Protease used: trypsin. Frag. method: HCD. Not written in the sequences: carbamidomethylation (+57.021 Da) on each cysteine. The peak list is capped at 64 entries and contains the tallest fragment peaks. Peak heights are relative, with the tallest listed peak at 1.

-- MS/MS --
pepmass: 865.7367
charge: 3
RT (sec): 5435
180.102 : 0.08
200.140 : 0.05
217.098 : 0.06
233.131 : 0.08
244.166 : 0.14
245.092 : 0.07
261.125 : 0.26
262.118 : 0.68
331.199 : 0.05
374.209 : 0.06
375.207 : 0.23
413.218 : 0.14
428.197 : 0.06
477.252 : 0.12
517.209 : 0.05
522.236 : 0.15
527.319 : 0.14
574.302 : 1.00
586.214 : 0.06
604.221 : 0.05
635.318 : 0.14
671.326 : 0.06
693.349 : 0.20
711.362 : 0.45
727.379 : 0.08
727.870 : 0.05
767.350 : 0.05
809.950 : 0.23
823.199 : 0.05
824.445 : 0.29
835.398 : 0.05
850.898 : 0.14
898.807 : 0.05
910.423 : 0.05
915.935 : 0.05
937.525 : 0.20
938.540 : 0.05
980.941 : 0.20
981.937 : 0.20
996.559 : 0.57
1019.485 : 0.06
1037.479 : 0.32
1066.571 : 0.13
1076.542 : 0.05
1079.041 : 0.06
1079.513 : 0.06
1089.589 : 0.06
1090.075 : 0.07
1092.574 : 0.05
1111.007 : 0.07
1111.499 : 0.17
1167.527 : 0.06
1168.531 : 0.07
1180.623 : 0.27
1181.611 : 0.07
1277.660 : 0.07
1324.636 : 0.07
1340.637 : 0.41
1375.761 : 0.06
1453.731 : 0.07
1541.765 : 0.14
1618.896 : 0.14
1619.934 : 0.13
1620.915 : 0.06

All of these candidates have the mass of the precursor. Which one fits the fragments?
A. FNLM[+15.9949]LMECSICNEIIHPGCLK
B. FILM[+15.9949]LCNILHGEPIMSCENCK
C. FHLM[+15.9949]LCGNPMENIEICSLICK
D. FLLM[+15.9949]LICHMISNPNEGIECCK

A fits best. Match counts for b and y ions: 19 for A, 1 for B, 0 for C and 1 for D.

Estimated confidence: confident, 99%
Assigned peaks:
mz,ion
233.131,int(LM[+15.9949]-CO)
245.092,b2-NH3
261.125,int(LM[+15.9949])
262.118,b2
374.209,int(LM[+15.9949]L)
375.207,b3
428.197,int(PGCL)
477.252,y4
517.209,int(ICNE)
522.236,b4
574.302,y5
635.318,b5
711.362,y6
727.379,y12²⁺
824.445,y7
850.898,y14²⁺
937.525,y8
980.941,y16²⁺
1037.479,y17²⁺
1066.571,y9
1111.007,y18²⁺
1111.499,y18²⁺ M+1
1167.527,y19²⁺
1180.623,y10
1340.637,y11
1453.731,y12